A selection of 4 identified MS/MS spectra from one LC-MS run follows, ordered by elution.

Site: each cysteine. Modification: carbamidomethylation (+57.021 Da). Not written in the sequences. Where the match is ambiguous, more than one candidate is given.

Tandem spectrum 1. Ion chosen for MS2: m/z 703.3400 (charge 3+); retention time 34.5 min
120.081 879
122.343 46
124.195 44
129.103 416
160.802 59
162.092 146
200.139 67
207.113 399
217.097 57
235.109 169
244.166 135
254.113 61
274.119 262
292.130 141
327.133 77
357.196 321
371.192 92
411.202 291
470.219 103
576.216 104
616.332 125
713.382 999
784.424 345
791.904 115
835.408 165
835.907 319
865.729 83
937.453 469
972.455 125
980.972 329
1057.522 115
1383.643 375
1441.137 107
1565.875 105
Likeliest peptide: FSGFSAKPNN[Deamidated]SGEAPSSPTPK, strong or FSGFSAKPN[Deamidated]NSGEAPSSPTPK, very weak
Same sequence; the site is what is uncertain.
Calculated monoisotopic mass: 2106.9858 Da | Mass error: +5.9 ppm
Peak labels for the leading candidate: 244.166: y2; 616.332: y6; 713.382: y7; 357.196: y7²⁺; 784.424: y8; 1057.522: y11; 1383.643: y14; 835.408: y17²⁺; 937.453: y19²⁺; 980.972: y20²⁺; 235.109: b2; 292.130: b3; 129.103: y1-H2O; 217.097: b2-H2O; 274.119: b3-H2O; 972.455: b20-H2O²⁺; 207.113: a2; 200.139: internal AK; 327.133: internal PNN[Deamidated]; 120.081: immonium F; 835.907: y17²⁺ isotope

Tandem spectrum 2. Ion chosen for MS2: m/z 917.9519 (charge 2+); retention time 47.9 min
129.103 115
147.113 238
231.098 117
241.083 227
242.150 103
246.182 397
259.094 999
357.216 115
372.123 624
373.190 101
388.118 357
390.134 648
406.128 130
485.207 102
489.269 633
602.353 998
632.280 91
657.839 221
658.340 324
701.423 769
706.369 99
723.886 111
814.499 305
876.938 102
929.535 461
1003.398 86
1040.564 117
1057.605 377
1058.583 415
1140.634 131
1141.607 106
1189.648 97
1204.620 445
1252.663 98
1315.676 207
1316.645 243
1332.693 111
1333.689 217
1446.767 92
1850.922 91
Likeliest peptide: EEMLQM[Oxidation]QDIVLNEVK, very strong
Calculated monoisotopic mass: 1833.8852 Da | Mass error: +2.2 ppm
Peak labels: 147.113: y1; 246.182: y2; 489.269: y4; 602.353: y5; 701.423: y6; 814.499: y7; 929.535: y8; 1204.620: y10; 1332.693: y11; 259.094: b2; 390.134: b3; 129.103: y1-H2O; 357.216: y3-H2O; 1040.564: y9-NH3; 1140.634: y10-CH4SO; 657.839: y11-H2O²⁺; 658.340: y11-NH3²⁺; 241.083: b2-H2O; 372.123: b3-H2O; 485.207: b4-H2O; 1003.398: b8-H2O; 231.098: a2; 242.150: internal LQ; 373.190: internal MLQ

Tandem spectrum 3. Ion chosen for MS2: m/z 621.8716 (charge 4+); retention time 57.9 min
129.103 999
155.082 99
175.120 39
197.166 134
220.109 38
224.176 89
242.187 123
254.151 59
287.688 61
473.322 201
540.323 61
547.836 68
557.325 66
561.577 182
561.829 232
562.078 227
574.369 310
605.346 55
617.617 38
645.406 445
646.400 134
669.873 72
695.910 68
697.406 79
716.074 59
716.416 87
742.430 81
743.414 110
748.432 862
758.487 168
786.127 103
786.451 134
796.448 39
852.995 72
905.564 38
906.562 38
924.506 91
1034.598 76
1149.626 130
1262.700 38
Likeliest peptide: KLPGVGTKIAEKIDEFLATGKLR, very strong
Calculated monoisotopic mass: 2483.4475 Da | Mass error: +3.9 ppm
Peak labels: 175.120: y1; 473.322: y4; 574.369: y5; 287.688: y5²⁺; 645.406: y6; 758.487: y7; 905.564: y8; 1034.598: y9; 1149.626: y10; 1262.700: y11; 695.910: y12²⁺; 716.074: y20³⁺; 748.432: y21³⁺; 561.577: y21⁴⁺; 786.127: y22³⁺; 242.187: b2; 547.836: b11²⁺; 224.176: b2-H2O; 617.617: parent-NH3⁴⁺; 155.082: internal PG; 254.151: internal PGV; 561.829: y21⁴⁺ isotope; 562.078: y21⁴⁺ 2nd isotope; 906.562: y8 isotope

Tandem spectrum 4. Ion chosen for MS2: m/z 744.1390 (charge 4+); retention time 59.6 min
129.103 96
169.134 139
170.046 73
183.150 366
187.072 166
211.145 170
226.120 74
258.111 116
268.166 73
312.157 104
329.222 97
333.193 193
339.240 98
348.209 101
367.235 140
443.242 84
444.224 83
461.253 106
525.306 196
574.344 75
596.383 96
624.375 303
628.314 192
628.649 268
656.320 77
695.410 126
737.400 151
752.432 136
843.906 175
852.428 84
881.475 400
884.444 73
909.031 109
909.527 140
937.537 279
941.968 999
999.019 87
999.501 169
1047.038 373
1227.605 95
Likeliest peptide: PLGVTGVAGEPLPVDSEKDIFDYIQWK, very strong
Calculated monoisotopic mass: 2972.5171 Da | Mass error: +3.3 ppm
Peak labels: 333.193: y2; 461.253: y3; 737.400: y5; 852.428: y6; 999.501: y7; 1227.605: y9; 843.906: y13²⁺; 941.968: y15²⁺; 628.314: y15³⁺; 1047.038: y17²⁺; 211.145: b2; 268.166: b3; 367.235: b4; 525.306: b6; 624.375: b7; 695.410: b8; 752.432: b9; 881.475: b10; 129.103: y1-H2O; 443.242: y3-H2O; 444.224: y3-NH3; 884.444: y14-H2O²⁺; 183.150: a2; 339.240: a4; 596.383: a7; 187.072: internal GE; 258.111: internal AGE; 312.157: internal PVD; 628.649: y15³⁺ isotope

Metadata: Sampled organism(s): Homo sapiens. The peptides result from digestion with trypsin. Fragmented by HCD.